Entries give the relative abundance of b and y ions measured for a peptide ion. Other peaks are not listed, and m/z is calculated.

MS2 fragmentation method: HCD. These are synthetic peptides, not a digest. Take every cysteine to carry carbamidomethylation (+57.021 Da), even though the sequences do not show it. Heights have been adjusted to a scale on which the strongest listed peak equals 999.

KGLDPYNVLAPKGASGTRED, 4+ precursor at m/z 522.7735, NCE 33
134.045 20 y1+
186.124 100 b2+
299.208 50 b3+
337.679 20 b6++
339.837 10 y10+++
394.701 50 b7++
414.235 280 b4+
419.188 10 y3+
444.235 30 b8++
460.725 220 y9++
509.252 999 y10++
511.287 260 b5+
520.236 20 y4+
544.770 619 y11++
577.258 70 y5+
601.312 529 y12++
650.846 130 y13++
664.290 100 y6+
674.351 250 b6+
707.868 130 y14++
735.327 50 y7+
788.394 350 b7+
789.400 160 y15++
792.348 410 y8+
887.462 110 b8+
920.443 90 y9+
1017.496 120 y10+
1088.533 30 y11+
1201.617 10 y12+

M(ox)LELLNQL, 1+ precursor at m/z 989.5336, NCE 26
260.160 90 y2+
261.127 330 b2+
374.203 200 y3+
390.169 569 b3+
487.287 160 y4+
503.253 999 b4+
600.372 210 y5+
616.337 669 b5+
729.414 100 y6+
730.380 380 b6+
858.439 519 b7+

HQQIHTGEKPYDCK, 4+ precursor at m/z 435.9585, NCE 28
147.113 107 y1+
266.125 214 b2+
307.143 999 y2+
322.667 392 b5++
341.647 678 y5++
373.191 143 b6++
386.200 107 b10+++
394.183 250 b3+
401.701 71 b7++
412.189 107 y10+++
422.170 214 y3+
440.555 36 b11+++
466.223 321 b8++
478.897 464 b12+++
498.726 143 y8++
507.267 428 b4+
530.270 357 b9++
532.240 250 b13+++
535.256 107 y13+++
549.250 606 y9++
585.234 357 y4+
617.780 143 y10++
644.326 71 b5+
682.286 535 y5+
810.381 36 y6+
931.438 36 b8+

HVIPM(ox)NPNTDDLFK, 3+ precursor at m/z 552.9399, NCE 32
147.113 150 y1+
224.139 270 b4++
237.135 220 b2+
294.181 160 y2+
297.657 130 b5++
350.219 999 b3+
354.679 20 b6++
403.205 30 b7++
407.265 100 y3+
447.271 70 b4+
475.235 370 y8++
522.292 100 y4+
594.307 250 b5+
637.319 80 y5+
654.300 10 y11++
708.350 160 b6+
738.367 210 y6+
852.410 200 y7+
949.463 330 y8+
1063.505 30 y9+

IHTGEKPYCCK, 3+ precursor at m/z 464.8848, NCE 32
147.113 60 y1+
251.150 629 b2+
307.143 200 y2+
352.198 50 b3+
364.149 440 y5++
428.196 80 y6++
467.174 340 y3+
521.228 170 y8++
538.262 60 b5+
571.752 559 y9++
630.237 250 y4+
640.282 150 y10++
727.290 999 y5+
855.385 80 y6+
984.428 30 y7+
1041.449 50 y8+
1142.497 30 y9+

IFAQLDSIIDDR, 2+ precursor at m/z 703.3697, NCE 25
175.119 86 y1+
261.160 999 b2+
290.146 222 y2+
332.197 321 b3+
405.173 259 y3+
460.255 432 b4+
518.257 345 y4+
537.775 123 y9++
573.293 259 y10++
573.340 185 b5+
631.341 148 y5+
646.828 210 y11++
688.366 86 b6+
718.373 370 y6+
775.398 37 b7+
833.400 987 y7+
888.483 49 b8+
946.484 839 y8+
1001.567 25 b9+
1074.543 370 y9+
1116.594 12 b10+
1145.580 888 y10+
1292.648 86 y11+

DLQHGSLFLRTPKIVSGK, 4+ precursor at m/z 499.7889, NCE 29
147.113 114 y1+
204.134 114 y2+
229.118 171 b2+
252.163 171 y5++
291.166 371 y3+
357.177 57 b3+
390.235 428 y4+
415.927 114 y11+++
453.622 29 y12+++
493.311 57 y9++
494.236 29 b4+
501.640 257 y14+++
503.319 200 y5+
536.307 143 b14+++
547.326 999 y15+++
549.853 200 y10++
569.330 86 b15+++
590.012 342 y16+++
617.348 29 b17+++
623.388 314 y11++
627.707 29 y17+++
634.841 86 b11++
638.289 143 b6+
679.930 57 y12++
747.415 400 b13++
751.373 86 b7+
751.956 114 y14++

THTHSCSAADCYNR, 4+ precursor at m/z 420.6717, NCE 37
175.119 490 y1+
239.114 460 b2+
282.630 90 b5++
289.162 999 y2+
362.645 190 b6++
406.161 390 b7++
441.680 250 b8++
452.225 859 y3+
477.220 140 b4+
534.712 60 b10++
564.253 90 b5+
612.256 220 y4+
727.283 50 y5+
811.315 70 b7+
882.352 80 b8+

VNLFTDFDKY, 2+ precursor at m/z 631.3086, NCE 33
182.081 210 y1+
214.119 999 b2+
310.176 220 y2+
327.203 240 b3+
425.203 120 y3+
572.271 110 y4+
687.298 150 y5+
690.346 30 b6+
788.346 410 y6+
935.415 390 y7+
1048.499 230 y8+
1162.542 90 y9+

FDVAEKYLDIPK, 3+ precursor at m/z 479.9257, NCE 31
147.113 200 y1+
244.166 999 y2+
263.103 450 b2+
357.250 230 y3+
362.171 70 b3+
374.716 10 y6++
433.208 20 b4+
438.763 120 y7++
472.277 120 y4+
503.284 80 y8++
538.803 420 y9++
585.361 150 y5+
588.337 420 y10++
645.851 430 y11++
748.424 220 y6+
853.409 20 b7+
876.519 90 y7+
1005.562 70 y8+
1076.599 60 y9+
1081.520 20 b9+

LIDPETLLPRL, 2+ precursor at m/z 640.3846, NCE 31
227.175 190 b2+
342.202 180 b3+
385.256 240 y3+
469.787 340 y8++
498.340 190 y4+
527.301 50 y9++
611.424 160 y5+
669.345 40 b6+
712.472 330 y6+
782.429 20 b7+
841.514 150 y7+
938.567 999 y8+
1053.594 589 y9+
1166.678 30 y10+